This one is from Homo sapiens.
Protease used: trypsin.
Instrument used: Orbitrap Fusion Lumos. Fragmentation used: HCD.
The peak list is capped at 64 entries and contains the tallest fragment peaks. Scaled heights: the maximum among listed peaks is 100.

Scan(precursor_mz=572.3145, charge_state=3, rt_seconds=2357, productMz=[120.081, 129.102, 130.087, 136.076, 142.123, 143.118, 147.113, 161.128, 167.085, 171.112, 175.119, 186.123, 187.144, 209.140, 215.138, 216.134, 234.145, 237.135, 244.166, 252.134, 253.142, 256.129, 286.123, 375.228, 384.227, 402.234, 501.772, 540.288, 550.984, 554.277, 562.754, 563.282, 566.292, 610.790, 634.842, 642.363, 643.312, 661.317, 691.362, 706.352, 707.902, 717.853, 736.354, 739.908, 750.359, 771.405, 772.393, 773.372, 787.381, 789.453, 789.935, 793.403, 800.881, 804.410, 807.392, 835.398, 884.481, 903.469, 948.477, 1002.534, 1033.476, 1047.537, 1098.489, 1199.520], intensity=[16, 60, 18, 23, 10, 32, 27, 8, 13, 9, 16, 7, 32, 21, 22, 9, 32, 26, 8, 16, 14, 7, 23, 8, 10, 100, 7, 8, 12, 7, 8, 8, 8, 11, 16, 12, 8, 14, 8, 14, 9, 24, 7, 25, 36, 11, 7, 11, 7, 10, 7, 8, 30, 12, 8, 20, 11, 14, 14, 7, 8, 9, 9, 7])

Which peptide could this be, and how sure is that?
HVVFGKVLEGM[Oxidation]EVVR
Estimated confidence: firm

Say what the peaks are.
| m/z | ion |
|---|---|
| 237.14 | b2 |
| 739.91 | y13^2 |
| 209.14 | a2 |
| 835.40 | y7 |
| 175.12 | y1 |
| 120.08 | imm(F) |
| 706.35 | y6 |
| 948.48 | y8 |
| 550.98 | p-CH4SO^3 |
| 884.48 | y8-CH4SO |
| 789.45 | y14^2 |
| 384.23 | b7^2 |
| 707.90 | y13-CH4SO^2 |
| 1047.54 | y9 |
| 375.23 | b7-H2O^2 |
| 540.29 | b5 |

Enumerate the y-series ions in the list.
y1, y6, y7, y8, y9, y13 and y14.

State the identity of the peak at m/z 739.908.
The peak at m/z 739.908 is the ion y13^2, which here means the last 13 residues (VFGKVLEGMEVVR), charge 2+.

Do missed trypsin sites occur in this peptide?
Missed cleavage count: 1; located after K6.

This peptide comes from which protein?
Peptidyl-prolyl cis-trans isomerase B (PPIB, P23284), residues 166 to 180.